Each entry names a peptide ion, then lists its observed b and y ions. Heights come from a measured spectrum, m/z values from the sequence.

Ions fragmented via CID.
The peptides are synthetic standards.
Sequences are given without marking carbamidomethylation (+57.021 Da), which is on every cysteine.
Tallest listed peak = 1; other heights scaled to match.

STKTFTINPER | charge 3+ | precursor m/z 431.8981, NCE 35
[893.473, 0.030] b8
[779.430, 0.180] b7
[666.346, 0.260] b6
[628.341, 0.040] y5
[565.298, 0.030] b5
[553.304, 0.160] y9^2
[515.257, 1.000] y4
[495.766, 0.030] b9^2
[489.256, 0.010] y8^2
[447.240, 0.290] b8^2
[438.732, 0.330] y7^2
[418.230, 0.020] b4
[401.214, 0.760] y3
[390.219, 0.400] b7^2
[365.198, 0.040] y6^2
[333.676, 0.060] b6^2
[317.182, 0.060] b3
[314.674, 0.150] y5^2
[304.162, 0.030] y2
[258.132, 0.580] y4^2
[209.618, 0.020] b4^2
[201.111, 0.160] y3^2
[189.087, 0.040] b2
[175.119, 0.030] y1

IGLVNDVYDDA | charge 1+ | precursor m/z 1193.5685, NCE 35
[1104.521, 1.000] b10
[1080.484, 0.050] y10
[1023.463, 0.090] y9
[989.494, 0.580] b9
[910.379, 0.090] y8
[874.467, 0.310] b8
[811.310, 0.160] y7
[711.404, 0.360] b7
[697.268, 0.020] y6
[612.335, 0.170] b6
[582.241, 0.030] y5
[497.308, 0.050] b5
[483.172, 0.040] y4
[383.265, 0.060] b4

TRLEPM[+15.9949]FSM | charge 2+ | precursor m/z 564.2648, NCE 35
[978.471, 0.180] b8
[891.439, 0.340] b7
[870.374, 0.060] y7
[757.290, 0.060] y6
[744.371, 0.200] b6
[628.247, 0.840] y5
[597.336, 0.010] b5
[531.194, 0.150] y4
[513.741, 0.010] y8^2
[500.283, 1.000] b4
[489.739, 0.880] b8^2
[446.223, 0.190] b7^2
[384.159, 0.100] y3
[372.689, 0.020] b6^2
[371.240, 0.050] b3
[258.156, 0.030] b2
[250.645, 0.030] b4^2
[237.090, 0.160] y2

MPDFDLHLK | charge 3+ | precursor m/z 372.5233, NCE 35
[772.435, 0.020] y6
[606.223, 0.070] b5
[510.340, 0.020] y4
[492.761, 1.000] y8^2
[485.229, 0.010] b8^2
[444.235, 0.070] y7^2
[428.687, 0.010] b7^2
[397.256, 0.020] y3
[386.721, 0.020] y6^2
[344.127, 0.070] b3
[260.197, 0.030] y2
[255.674, 0.250] y4^2
[229.101, 0.010] b2
[199.132, 0.030] y3^2
[147.113, 0.040] y1

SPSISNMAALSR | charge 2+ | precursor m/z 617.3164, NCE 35
[1059.514, 0.011] b11
[1049.541, 0.074] y10
[972.482, 0.042] b10
[962.509, 0.084] y9
[859.398, 0.032] b9
[849.425, 1.000] y8
[788.361, 0.021] b8
[762.393, 0.105] y7
[717.324, 0.095] b7
[648.350, 0.063] y6
[586.283, 0.116] b6
[573.800, 0.147] y11^2
[525.274, 0.084] y10^2
[517.309, 0.474] y5
[481.758, 0.021] y9^2
[472.240, 0.074] b5
[446.272, 0.063] y4
[425.216, 0.021] y8^2
[385.208, 0.126] b4
[381.700, 0.011] y7^2
[375.235, 0.042] y3
[272.124, 0.116] b3
[262.151, 0.063] y2
[185.092, 0.011] b2

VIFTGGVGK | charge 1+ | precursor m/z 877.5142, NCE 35
[778.446, 0.070] y8
[731.409, 0.110] b8
[674.387, 0.350] b7
[665.362, 1.000] y7
[575.319, 0.340] b6
[518.297, 0.550] b5
[461.276, 0.050] b4
[417.246, 0.490] y5
[360.228, 0.200] b3
[303.203, 0.090] y3

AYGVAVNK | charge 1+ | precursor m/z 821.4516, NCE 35
[750.414, 0.080] y7
[675.346, 0.250] b7
[587.351, 0.860] y6
[561.303, 0.810] b6
[530.330, 0.160] y5
[462.235, 1.000] b5
[431.261, 0.840] y4
[391.198, 0.240] b4
[360.224, 0.500] y3
[292.129, 0.160] b3
[261.156, 0.390] y2
[235.108, 0.020] b2

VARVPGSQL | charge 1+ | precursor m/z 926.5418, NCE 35
[827.473, 0.040] y8
[795.447, 0.330] b8
[756.436, 0.090] y7
[667.389, 0.050] b7
[600.335, 0.160] y6
[580.357, 0.030] b6
[501.267, 1.000] y5
[426.282, 0.290] b4
[347.193, 0.020] y3
[327.214, 0.240] b3

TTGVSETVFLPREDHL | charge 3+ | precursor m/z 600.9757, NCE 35
[1026.537, 0.010] y8
[850.436, 0.020] y15^2
[835.413, 0.010] b15^2
[799.912, 1.000] y14^2
[771.402, 0.090] y13^2
[766.384, 0.030] y6
[721.867, 0.310] y12^2
[678.351, 0.060] y11^2
[613.830, 0.030] y10^2
[575.267, 0.010] b6
[563.306, 0.040] y9^2
[513.772, 0.020] y8^2
[440.238, 0.030] y7^2
[383.696, 0.010] y6^2
[359.193, 0.040] b4
[260.124, 0.010] b3
[203.103, 0.050] b2

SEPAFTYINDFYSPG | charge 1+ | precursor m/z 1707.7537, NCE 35
[1632.722, 0.133] b14
[1535.669, 1.000] b13
[1491.679, 0.533] y13
[1448.637, 0.600] b12
[1394.626, 0.133] y12
[1285.573, 0.667] b11
[1138.505, 0.600] b10
[1075.473, 0.133] y9
[1023.478, 0.333] b9
[912.410, 0.133] y8
[909.435, 0.400] b8
[799.326, 0.067] y7
[796.351, 0.133] b7